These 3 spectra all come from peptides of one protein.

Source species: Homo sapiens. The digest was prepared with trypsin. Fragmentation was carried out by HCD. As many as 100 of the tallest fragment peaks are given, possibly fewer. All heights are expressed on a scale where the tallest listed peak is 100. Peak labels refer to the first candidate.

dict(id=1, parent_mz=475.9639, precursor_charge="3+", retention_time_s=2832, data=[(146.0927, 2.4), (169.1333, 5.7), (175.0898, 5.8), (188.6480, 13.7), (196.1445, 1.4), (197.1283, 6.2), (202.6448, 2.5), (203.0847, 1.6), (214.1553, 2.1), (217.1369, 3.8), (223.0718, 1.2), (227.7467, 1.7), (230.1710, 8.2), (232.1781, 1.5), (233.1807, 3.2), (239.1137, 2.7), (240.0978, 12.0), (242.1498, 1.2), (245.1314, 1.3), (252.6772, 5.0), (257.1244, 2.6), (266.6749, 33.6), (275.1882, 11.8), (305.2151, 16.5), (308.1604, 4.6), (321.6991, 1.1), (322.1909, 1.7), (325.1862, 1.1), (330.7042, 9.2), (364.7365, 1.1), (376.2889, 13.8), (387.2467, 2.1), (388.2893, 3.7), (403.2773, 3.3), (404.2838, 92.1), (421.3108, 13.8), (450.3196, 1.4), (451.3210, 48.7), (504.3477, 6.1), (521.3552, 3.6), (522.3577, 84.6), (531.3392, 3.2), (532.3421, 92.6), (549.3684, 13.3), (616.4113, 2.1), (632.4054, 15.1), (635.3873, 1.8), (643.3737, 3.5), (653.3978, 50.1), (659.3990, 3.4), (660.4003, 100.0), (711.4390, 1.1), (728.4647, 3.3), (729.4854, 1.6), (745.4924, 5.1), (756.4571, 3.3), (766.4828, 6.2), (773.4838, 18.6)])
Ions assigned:
y1 451.3210
y2 522.3577
y3 653.3978
y4 766.4828
b1 404.2838
b2 532.3421
b3 660.4003
b4 773.4838
y3-H2O 635.3873
b3-NH3 643.3737
b4-NH3 756.4571
a1 376.2889
a2 504.3477
a3 632.4054
a4 745.4924
internal MA-CO 175.0898
internal MA 203.0847
internal QL-CO 214.1553
internal LM-CO 217.1369
internal QL 242.1498
internal LM 245.1314
internal QQ 257.1244
cleaved tag 305.2151
Best hit: (tmtpro)-VQQLMAK(tmtpro) (99%)

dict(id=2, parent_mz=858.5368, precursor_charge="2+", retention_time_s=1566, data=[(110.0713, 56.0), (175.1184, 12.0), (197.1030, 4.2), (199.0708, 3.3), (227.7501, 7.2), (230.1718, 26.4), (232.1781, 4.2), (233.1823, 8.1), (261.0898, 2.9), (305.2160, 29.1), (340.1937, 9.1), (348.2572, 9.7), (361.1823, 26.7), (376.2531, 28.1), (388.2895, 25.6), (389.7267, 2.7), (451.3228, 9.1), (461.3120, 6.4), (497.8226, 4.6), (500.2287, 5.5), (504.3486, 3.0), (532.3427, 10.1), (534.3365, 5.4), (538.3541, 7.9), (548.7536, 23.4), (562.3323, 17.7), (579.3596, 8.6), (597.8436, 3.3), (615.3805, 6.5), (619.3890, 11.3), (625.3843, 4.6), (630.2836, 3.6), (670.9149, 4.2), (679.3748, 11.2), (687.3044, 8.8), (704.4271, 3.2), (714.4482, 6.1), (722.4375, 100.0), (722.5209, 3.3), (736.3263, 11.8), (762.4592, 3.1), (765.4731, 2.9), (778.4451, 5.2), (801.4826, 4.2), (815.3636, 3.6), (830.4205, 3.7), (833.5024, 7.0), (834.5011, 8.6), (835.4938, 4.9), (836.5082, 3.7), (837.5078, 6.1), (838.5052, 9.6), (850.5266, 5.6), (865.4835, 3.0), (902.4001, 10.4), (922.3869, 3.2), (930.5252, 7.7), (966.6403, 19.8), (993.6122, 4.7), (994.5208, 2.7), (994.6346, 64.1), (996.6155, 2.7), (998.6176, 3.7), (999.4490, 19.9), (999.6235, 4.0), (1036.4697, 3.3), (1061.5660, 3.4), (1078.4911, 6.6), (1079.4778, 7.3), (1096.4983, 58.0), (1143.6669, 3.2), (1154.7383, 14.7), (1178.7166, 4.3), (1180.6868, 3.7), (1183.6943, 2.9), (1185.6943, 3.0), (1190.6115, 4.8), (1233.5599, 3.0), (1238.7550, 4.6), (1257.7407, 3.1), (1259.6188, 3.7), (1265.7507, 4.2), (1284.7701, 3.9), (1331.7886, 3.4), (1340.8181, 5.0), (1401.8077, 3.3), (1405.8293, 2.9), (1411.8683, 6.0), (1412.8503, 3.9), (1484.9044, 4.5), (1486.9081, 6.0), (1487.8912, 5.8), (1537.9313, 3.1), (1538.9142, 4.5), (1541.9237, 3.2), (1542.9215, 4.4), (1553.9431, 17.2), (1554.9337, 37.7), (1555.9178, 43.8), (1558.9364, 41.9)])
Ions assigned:
y1 451.3228
y2 538.3541
y3 625.3843
y4 722.4375
y5 1154.7383
y6 1340.8181
y6^2 670.9149
b1 376.2531
b2 562.3323
b3 994.6346
b5 1178.7166
b6 1265.7507
y4-H2O 704.4271
a1 348.2572
a2 534.3365
a3 966.6403
cleaved tag 305.2160
Best hit: (tmtpro)-AWK(tmtpro)PSSK(tmtpro) (99%)

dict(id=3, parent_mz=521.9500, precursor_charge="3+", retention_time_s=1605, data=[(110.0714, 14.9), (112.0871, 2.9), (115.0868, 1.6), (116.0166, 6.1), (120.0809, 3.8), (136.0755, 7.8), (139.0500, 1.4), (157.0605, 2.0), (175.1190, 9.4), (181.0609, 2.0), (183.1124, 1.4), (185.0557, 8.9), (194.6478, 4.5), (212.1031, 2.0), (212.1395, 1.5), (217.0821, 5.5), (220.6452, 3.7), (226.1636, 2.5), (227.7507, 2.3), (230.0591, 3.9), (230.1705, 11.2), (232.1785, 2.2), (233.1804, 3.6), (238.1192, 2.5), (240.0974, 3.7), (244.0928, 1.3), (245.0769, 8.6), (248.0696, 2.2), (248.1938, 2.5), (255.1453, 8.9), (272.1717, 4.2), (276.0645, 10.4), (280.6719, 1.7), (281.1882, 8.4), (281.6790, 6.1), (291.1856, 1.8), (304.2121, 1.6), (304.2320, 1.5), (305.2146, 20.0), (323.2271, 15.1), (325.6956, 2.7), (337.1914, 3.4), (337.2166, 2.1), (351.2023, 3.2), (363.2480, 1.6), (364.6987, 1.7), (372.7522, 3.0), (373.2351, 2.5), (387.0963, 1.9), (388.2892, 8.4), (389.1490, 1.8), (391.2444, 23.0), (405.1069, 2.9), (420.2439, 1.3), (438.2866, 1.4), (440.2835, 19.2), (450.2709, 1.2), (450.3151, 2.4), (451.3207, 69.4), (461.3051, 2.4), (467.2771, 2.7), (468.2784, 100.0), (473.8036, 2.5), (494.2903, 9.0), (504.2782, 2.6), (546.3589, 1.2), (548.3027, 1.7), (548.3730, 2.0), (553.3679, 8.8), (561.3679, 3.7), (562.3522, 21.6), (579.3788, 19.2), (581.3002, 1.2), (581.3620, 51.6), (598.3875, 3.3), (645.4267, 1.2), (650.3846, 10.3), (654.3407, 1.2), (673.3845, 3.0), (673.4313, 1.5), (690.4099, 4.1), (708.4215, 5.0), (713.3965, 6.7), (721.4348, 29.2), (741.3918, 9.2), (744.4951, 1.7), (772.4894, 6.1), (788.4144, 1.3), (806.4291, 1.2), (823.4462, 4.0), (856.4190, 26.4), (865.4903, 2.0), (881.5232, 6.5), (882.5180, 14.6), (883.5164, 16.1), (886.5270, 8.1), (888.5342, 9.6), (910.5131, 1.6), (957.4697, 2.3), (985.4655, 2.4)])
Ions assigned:
y1 451.3207
y1^2 226.1636
y2 579.3788
y3 708.4215
y4 823.4462
b1 468.2784
b2 581.3620
b3 741.3918
b4 856.4190
b5 985.4655
y2-H2O 561.3679
y2-NH3 562.3522
y2-NH3^2 281.6790
y3-H2O 690.4099
y4-NH3 806.4291
a1 440.2835
a2 553.3679
a3 713.3965
a5 957.4697
internal DE-CO 217.0821
internal DE 245.0769
internal C(cam)D-CO 248.0696
internal C(cam)D 276.0645
internal C(cam)DE-H2O 387.0963
internal LC(cam)D 389.1490
internal C(cam)DE 405.1069
Y immonium 136.0755
cleaved tag 305.2146
Best hit: (tmtpro)-YLC(cam)DEQK(tmtpro) (99%)

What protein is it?
Eukaryotic translation initiation factor 4 gamma 1 (EIF4G1, Q04637).